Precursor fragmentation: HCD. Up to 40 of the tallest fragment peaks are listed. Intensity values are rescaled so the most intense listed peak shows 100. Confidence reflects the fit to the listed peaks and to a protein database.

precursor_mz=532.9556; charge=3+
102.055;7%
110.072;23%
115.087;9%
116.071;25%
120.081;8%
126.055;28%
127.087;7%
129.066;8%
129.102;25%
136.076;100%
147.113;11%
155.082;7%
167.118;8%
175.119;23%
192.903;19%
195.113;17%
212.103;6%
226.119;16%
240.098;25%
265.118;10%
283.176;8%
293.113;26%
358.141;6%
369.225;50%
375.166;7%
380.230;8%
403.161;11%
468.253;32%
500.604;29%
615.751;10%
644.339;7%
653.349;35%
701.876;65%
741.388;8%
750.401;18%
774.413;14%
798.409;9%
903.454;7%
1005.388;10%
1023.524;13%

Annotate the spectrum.
- 147.11: y1 +K
- 644.34: y7
- 741.39: y8 +P
- 798.41: y9 +G
- 1023.52: y11 +PQ
- 653.35: y14²⁺ +PGK
- 701.88: y15²⁺ +P
- 468.25: y15³⁺
- 750.40: y16²⁺ +P
- 500.60: y16³⁺
- 195.11: b2 +PP
- 129.10: y1-H2O
- 167.12: a2
- 283.18: internal-PGK
- 380.23: internal-PPGK

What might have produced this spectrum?
PPPPGKPQGPPAQGGSK 99%